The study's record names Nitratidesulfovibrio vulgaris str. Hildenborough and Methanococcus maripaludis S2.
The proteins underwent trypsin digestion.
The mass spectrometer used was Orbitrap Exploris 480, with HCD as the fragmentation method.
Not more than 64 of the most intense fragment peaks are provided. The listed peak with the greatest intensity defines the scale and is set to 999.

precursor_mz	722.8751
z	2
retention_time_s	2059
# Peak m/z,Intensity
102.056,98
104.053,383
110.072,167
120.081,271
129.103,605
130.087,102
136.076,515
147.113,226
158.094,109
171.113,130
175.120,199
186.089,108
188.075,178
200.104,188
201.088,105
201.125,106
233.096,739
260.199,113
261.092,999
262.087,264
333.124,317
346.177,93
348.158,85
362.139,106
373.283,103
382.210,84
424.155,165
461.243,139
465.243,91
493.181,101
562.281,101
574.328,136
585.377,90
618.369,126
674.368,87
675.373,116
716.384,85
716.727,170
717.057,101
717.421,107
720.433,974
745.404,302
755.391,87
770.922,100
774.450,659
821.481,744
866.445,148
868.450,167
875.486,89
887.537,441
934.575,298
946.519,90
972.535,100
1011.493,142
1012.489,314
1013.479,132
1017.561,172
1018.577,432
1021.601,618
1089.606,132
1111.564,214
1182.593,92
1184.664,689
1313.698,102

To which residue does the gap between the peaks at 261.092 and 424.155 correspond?
Observed 163.063, residue mass 163.063, matched to tyrosine (Y).

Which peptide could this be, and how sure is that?
MEYSLTPSYLLK (prob. 99%)

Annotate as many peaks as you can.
{"102.056": "immonium E", "104.053": "immonium M", "129.103": "y1-H2O", "130.087": "y1-NH3", "136.076": "immonium Y", "147.113": "y1", "201.125": "internal SL", "233.096": "a2", "260.199": "y2", "261.092": "b2", "348.158": "internal PSY", "373.283": "y3", "424.155": "b3", "461.243": "internal PSYL", "493.181": "b4-H2O", "574.328": "internal PSYLL", "720.433": "y6", "821.481": "y7", "934.575": "y8", "1021.601": "y9", "1184.664": "y10", "1313.698": "y11"}

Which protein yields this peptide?
Coenzyme F420-reducing hydrogenase delta subunit (fruD, Q6LXG8, Methanococcus maripaludis), residues 23 to 34.

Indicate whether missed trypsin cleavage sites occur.
Count: 0.

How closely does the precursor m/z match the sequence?
Referenced to the computed m/z of 722.8733, the error is +2.6 ppm.

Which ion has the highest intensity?
The peak at m/z 261.092 is b2: the first 2 residues (ME), charge 1+.